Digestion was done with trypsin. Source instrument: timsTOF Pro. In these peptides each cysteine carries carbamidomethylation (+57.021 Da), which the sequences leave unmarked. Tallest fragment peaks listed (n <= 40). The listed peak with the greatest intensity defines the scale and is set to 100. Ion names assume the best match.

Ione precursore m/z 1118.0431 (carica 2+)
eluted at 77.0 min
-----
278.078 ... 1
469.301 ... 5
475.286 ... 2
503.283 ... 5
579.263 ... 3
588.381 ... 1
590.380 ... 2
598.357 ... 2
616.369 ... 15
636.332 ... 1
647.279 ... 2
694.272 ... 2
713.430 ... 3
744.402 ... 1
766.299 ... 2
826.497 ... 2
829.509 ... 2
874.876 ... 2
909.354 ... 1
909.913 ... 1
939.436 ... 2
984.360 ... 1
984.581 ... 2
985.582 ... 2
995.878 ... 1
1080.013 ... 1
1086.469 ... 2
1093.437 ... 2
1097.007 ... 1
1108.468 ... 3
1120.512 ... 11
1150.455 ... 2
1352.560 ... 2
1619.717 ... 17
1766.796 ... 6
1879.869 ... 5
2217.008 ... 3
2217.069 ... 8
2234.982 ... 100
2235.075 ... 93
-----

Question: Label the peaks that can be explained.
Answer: 647.279 (y6); 1093.437 (y10); 1150.455 (y11); 1352.560 (y13); 1619.717 (y16); 1766.796 (y17); 1879.869 (y18); 469.301 (b4); 616.369 (b5); 713.430 (b6); 826.497 (b7); 984.581 (b9); 874.876 (y17-H2O++); 598.357 (b5-H2O); 2235.075 (precursor); 503.283 (IELF internal); 985.582 (b9 iso1)

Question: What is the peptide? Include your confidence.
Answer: IIELFPLGTTGGQTCGEGPCK (confident, 99%)

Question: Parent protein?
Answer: Semaphorin-7A (sema7a, A0ABM3DTC8, Salmo salar), residues 73 to 93; it is shared, with other genes numbering 1.